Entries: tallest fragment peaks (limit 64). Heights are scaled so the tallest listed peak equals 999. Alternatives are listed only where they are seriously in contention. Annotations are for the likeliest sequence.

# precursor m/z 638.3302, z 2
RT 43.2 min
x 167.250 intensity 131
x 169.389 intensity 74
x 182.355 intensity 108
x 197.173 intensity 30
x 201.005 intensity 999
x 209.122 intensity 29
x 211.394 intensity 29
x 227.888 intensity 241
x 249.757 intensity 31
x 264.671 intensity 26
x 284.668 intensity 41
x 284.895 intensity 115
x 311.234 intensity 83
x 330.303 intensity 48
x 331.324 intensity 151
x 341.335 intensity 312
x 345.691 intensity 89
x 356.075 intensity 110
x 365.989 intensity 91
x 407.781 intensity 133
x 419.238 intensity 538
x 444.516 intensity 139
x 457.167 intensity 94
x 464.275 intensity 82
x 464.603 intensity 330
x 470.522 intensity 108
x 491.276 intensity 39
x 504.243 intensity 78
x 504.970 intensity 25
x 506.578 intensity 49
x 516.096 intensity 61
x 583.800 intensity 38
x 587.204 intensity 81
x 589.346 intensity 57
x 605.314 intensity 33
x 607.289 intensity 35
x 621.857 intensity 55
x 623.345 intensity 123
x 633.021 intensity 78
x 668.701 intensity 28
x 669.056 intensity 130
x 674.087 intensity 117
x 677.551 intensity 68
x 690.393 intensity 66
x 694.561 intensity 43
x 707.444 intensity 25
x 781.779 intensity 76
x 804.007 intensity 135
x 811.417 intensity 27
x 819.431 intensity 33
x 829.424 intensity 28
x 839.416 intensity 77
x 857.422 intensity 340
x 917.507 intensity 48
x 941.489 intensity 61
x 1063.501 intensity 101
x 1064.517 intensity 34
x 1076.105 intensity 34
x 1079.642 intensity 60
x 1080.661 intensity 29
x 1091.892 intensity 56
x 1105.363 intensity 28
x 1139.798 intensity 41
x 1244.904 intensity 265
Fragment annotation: 419.238 [y3 +PFR], 589.346 [y5 +GI], 690.393 [y6 +T], 819.431 [y7 +E], 1063.501 [y9 +DE], 857.422 [b8], 839.416 [b8-H2O], 829.424 [a8]
Possible sequences:
  VLDEETGIPFR (confident)
Modifications: none
Formula: C57H90N14O19
Share of listed intensity explained: 18%
Bond coverage: 5 of 10
Organism: Bombyx mori
Stretches of unproven order: V1-L2, D3-E4, G7-I8, P9-R11

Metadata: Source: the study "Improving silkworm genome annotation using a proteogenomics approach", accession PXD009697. Origin (species): Bombyx mori. Proteins extracted, separated by SDS-PAGE, in-gel digested; peptides analysed by shotgun nanoflow LC-MS/MS on an Ettan MDLC system coupled to an LTQ-Orbitrap. The proteins had been digested by trypsin. Spectrometer: LTQ Orbitrap.